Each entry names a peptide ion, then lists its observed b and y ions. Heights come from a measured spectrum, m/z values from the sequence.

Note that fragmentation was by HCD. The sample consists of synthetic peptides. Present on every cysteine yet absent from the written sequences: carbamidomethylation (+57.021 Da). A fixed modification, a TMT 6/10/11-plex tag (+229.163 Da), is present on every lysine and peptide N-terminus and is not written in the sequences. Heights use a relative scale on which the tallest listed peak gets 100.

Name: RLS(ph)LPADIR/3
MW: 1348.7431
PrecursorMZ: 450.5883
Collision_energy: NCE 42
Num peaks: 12
175.12 49 y1
193.64 34 b1²⁺
250.18 4 b2²⁺
286.16 5 y5²⁺
288.20 100 y2
333.68 2 b3²⁺
386.27 8 b1
403.23 4 y3
474.27 9 y4
499.36 3 b2
571.32 22 y5
684.40 3 y6

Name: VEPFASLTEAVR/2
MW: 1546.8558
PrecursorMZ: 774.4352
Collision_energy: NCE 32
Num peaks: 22
175.12 34 y1
274.19 2 y2
329.24 50 b1
345.22 22 y3
458.28 97 b2
474.27 3 y4
545.80 2 y10²⁺
555.33 2 b3
575.31 4 y5
688.40 3 y6
702.40 8 b4
773.44 14 b5
846.47 7 y8
860.47 10 b6
973.56 10 b7
993.54 4 y9
1074.60 5 b8
1090.59 100 y10
1203.65 15 b9
1219.63 48 y11
1274.68 12 b10
1373.75 13 b11

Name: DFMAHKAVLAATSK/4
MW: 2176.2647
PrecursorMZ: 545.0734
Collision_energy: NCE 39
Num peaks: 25
345.20 6 b1
376.28 33 y1
396.89 84 b6³⁺
416.20 25 b5²⁺
420.57 100 b7³⁺
453.59 35 b8³⁺
463.31 31 y2
491.29 13 b9³⁺
492.27 8 b2
495.31 2 y8²⁺
514.97 5 b10³⁺
538.65 2 b11³⁺
564.36 30 y3
594.83 9 b6²⁺
623.31 10 b3
630.35 14 b7²⁺
635.39 21 y4
673.94 1 y9²⁺
679.89 11 b8²⁺
694.34 30 b4
706.43 19 y5
736.43 8 b9²⁺
742.47 1 y10²⁺
771.95 3 b10²⁺
819.51 10 y6

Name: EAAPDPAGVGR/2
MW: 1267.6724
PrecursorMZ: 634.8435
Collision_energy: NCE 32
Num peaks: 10
175.12 2 y1
359.21 6 b1
430.25 6 b2
501.29 13 b3
556.32 100 y6
713.37 59 b5
768.40 3 y8
839.44 1 y9
910.47 3 y10
938.48 2 b8

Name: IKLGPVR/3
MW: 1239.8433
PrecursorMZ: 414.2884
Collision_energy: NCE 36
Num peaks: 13
175.12 56 y1
343.25 8 b1
350.76 23 b2²⁺
371.24 4 y3
407.30 12 b3²⁺
428.26 10 y4
435.81 100 b4²⁺
449.81 15 y6²⁺
484.34 7 b5²⁺
533.87 18 b6²⁺
541.35 9 y5
870.62 2 b4
898.60 1 y6

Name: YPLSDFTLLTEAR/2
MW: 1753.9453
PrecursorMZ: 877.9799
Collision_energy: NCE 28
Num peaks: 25
175.12 8 y1
246.16 26 y2
375.20 1 y3
393.23 100 b1
476.25 3 y4
490.29 2 b2
589.33 2 y5
603.37 4 b3
681.87 10 y12²⁺
690.40 2 b4
702.41 1 y6
803.46 2 y7
805.43 24 b5
950.53 24 y8
952.50 2 b6
1053.55 5 b7
1065.56 3 y9
1152.59 6 y10
1166.63 4 b8
1265.67 2 y11
1279.71 4 b9
1362.73 69 y12
1380.76 2 b10
1509.80 6 b11
1580.84 3 b12

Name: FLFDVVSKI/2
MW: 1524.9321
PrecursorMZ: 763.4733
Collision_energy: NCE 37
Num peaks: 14
377.24 100 b1
489.36 19 y2
490.32 52 b2
576.39 47 y3
637.39 16 b3
675.46 26 y4
697.93 13 b8²⁺
752.42 85 b4
774.53 32 y5
851.49 27 b5
889.56 15 y6
950.55 18 b6
1036.62 21 y7
1149.71 13 y8

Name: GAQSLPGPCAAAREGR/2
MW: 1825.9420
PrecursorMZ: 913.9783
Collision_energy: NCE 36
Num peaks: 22
175.12 28 y1
232.14 32 y2
287.19 12 b1
358.23 23 b2
361.18 7 y3
486.29 38 b3
571.28 17 y11²⁺
573.32 89 b4
588.32 6 y5
686.40 100 b5
730.40 6 y7
733.89 10 b13²⁺
770.89 7 y15²⁺
798.41 6 b14²⁺
826.92 13 b15²⁺
840.48 13 b7
1044.50 6 y10
1097.56 8 b9
1141.55 56 y11
1168.60 6 b10
1341.67 6 y13
1595.82 8 b14